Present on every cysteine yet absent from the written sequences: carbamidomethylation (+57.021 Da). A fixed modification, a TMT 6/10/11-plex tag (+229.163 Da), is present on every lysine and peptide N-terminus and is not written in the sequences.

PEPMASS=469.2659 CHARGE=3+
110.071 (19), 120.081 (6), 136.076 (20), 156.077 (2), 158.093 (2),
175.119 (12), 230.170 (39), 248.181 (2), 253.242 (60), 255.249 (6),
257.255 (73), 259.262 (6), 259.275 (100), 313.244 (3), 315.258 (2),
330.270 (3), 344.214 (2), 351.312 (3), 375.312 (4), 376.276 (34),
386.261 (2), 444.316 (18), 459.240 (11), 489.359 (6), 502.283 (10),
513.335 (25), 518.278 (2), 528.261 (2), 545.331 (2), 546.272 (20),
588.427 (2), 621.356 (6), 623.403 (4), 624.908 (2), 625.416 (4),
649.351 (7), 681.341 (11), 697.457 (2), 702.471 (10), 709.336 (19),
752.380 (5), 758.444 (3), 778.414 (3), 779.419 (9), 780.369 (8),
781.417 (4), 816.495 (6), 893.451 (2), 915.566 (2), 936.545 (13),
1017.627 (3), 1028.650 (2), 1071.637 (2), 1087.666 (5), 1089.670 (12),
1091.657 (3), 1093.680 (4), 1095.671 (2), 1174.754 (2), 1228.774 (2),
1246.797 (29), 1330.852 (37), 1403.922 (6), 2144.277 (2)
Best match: NDSYALHK, very high, 99%
Monoisotopic mass: 1404.7767 Da; Precursor mass error: -0.6 ppm; Explained intensity: 30%; Cleavages seen: 7 of 7; Protein's organism: Mytilus galloprovincialis; Neutral mass: 1404.776 Da
Interpreted peaks: tag ion 230.17, y1 376.28, y2 513.34, b3 546.27, Y immonium 136.08, H immonium 110.07, b4 709.34, a4 681.34, b2 459.24, b5 780.37, a5 752.38, b1 344.21, y4 697.46, b3-H2O 528.26, b6 893.45, a3 518.28

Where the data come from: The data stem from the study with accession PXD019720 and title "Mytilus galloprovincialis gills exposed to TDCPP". Sample origin: Mytilus galloprovincialis. The sample: run type: fraction series; material: gills; mixed conditions: control, solvent control (acetone) and TDCPP 10 µg/L at 7 and 28 days; extract: high pH reversed-phase peptide fraction; fraction: fraction 6. Cleavage enzyme: trypsin. Instrument used: LTQ Orbitrap Elite.